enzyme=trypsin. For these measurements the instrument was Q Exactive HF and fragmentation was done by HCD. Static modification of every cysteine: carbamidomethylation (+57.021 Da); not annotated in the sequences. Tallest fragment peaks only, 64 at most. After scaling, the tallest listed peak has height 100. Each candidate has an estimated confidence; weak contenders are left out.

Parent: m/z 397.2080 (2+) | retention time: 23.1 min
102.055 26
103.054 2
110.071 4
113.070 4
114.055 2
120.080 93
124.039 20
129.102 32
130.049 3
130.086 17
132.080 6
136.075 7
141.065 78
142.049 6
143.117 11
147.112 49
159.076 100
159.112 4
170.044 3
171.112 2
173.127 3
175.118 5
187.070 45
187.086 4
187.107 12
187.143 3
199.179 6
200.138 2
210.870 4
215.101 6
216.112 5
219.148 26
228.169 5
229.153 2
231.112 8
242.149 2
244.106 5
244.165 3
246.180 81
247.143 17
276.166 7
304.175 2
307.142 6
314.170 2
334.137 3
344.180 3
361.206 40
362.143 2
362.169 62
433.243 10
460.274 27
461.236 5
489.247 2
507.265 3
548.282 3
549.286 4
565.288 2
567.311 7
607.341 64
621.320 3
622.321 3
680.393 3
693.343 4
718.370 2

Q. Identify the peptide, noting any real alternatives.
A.
1. GEFVDVK (0.99)

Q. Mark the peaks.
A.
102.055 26 E immonium
103.054 2 unassigned
110.071 4 unassigned
113.070 4 unassigned
114.055 2 unassigned
120.080 93 F immonium
124.039 20 unassigned
129.102 32 y1-18
130.049 3 unassigned
130.086 17 y1-17
132.080 6 unassigned
136.075 7 unassigned
141.065 78 unassigned
142.049 6 unassigned
143.117 11 unassigned
147.112 49 y1
159.076 100 a2
159.112 4 unassigned
170.044 3 unassigned
171.112 2 unassigned
173.127 3 unassigned
175.118 5 unassigned
187.070 45 b2
187.086 4 unassigned
187.107 12 internal-VD-28
187.143 3 unassigned
199.179 6 unassigned
200.138 2 unassigned
210.870 4 unassigned
215.101 6 internal-VD
216.112 5 unassigned
219.148 26 internal-FV-28
228.169 5 y2-18
229.153 2 y2-17
231.112 8 unassigned
242.149 2 unassigned
244.106 5 unassigned
244.165 3 unassigned
246.180 81 y2
247.143 17 internal-FV
276.166 7 unassigned
304.175 2 y5^2
307.142 6 unassigned
314.170 2 internal-VDV
334.137 3 b3
344.180 3 y3-17
361.206 40 y3
362.143 2 unassigned
362.169 62 internal-FVD
433.243 10 unassigned
460.274 27 y4
461.236 5 internal-FVDV
489.247 2 unassigned
507.265 3 unassigned
548.282 3 unassigned
549.286 4 unassigned
565.288 2 unassigned
567.311 7 unassigned
607.341 64 y5
621.320 3 unassigned
622.321 3 unassigned
680.393 3 unassigned
693.343 4 unassigned
718.370 2 y6-18

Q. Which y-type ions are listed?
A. y1, y2, y3, y4 and y5.

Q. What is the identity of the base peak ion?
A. m/z 159.076 is due to a2, that is, the first 2 residues (GE), charge 1+, minus CO.

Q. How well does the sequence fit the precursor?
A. The calculated value is m/z 397.2082, and the resulting error is -0.4 ppm.

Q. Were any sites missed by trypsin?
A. None.